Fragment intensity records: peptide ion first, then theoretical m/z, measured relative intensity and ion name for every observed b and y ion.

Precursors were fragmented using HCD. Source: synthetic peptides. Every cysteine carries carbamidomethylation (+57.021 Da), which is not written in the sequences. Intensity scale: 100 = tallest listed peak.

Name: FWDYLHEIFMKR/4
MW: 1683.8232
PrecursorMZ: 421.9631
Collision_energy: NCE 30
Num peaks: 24
175.12 35 y1
217.63 3 y3(2+)
291.17 18 y4(2+)
303.21 25 y2
320.84 11 y7(3+)
334.15 9 b2
347.71 6 y5(2+)
358.54 5 y8(3+)
412.23 3 y6(2+)
412.89 7 y9(3+)
434.25 45 y3
449.18 10 b3
451.23 19 y10(3+)
480.76 100 y7(2+)
496.22 2 b7(2+)
513.26 1 y11(3+)
537.30 33 y8(2+)
581.32 64 y4
618.83 25 y9(2+)
676.34 48 y10(2+)
694.41 38 y5
823.45 54 y6
960.51 18 y7
991.43 1 b7

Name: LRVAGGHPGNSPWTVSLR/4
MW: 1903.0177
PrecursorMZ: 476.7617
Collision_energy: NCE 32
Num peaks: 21
175.12 26 y1
237.66 4 y4(2+)
249.16 4 b5(2+)
270.19 3 b2
288.20 6 y2
346.20 9 b7(2+)
375.24 58 y3
394.73 3 b8(2+)
423.24 8 b9(2+)
474.30 49 y4
480.26 31 b10(2+)
523.78 100 b11(2+)
554.34 10 b6
572.30 9 b12(2+)
575.35 77 y5
607.32 5 y11(2+)
665.34 15 b13(2+)
691.40 56 b7
715.87 3 b14(2+)
761.43 9 y6
959.52 4 b10

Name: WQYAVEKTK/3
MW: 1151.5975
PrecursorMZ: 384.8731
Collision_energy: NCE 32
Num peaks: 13
147.11 59 y1
248.16 90 y2
302.69 10 y5(2+)
315.15 39 b2
338.21 12 y6(2+)
376.26 56 y3
419.74 5 y7(2+)
478.21 20 b3
505.30 100 y4
549.25 5 b4
604.37 59 y5
675.40 54 y6
838.47 5 y7

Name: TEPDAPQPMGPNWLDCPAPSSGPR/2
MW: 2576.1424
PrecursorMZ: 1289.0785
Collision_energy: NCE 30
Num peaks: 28
175.12 2 y1
231.10 10 b2
272.17 4 y2
329.19 8 y3
416.23 4 y4
503.26 2 y5
514.21 27 b5
600.31 55 y6
611.27 4 b6
671.35 3 y7
739.33 15 b7
768.40 52 y8
777.36 4 y14(2+)
805.87 4 y15(2+)
919.92 100 y17(2+)
928.43 83 y9
967.42 7 b9
983.95 3 y18(2+)
1024.44 24 b10
1032.47 53 y19(2+)
1043.46 33 y10
1067.99 18 y20(2+)
1156.54 28 y11
1174.03 30 y22(2+)
1342.62 14 y12
1553.72 21 y14
1610.74 29 y15
1838.83 23 y17

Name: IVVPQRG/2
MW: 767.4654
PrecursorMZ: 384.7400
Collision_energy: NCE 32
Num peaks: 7
213.16 48 b2
229.13 19 y4(2+)
232.14 7 y2
360.20 6 y3
457.25 100 y4
556.32 72 y5
655.39 22 y6

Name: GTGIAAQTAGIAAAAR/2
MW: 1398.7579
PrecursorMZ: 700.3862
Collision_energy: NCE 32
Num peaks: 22
159.08 4 b2
175.12 10 y1
216.10 5 b3
246.16 6 y2
317.19 7 y3
329.18 12 b4
388.23 8 y4
400.22 9 b5
459.27 25 y5
465.26 1 y10(2+)
471.26 5 b6
572.35 8 y6
599.31 4 b7
629.37 52 y7
700.41 78 y8
771.40 2 b9
801.46 92 y9
929.52 77 y10
1000.55 91 y11
1071.59 100 y12
1184.67 2 y13
1241.70 2 y14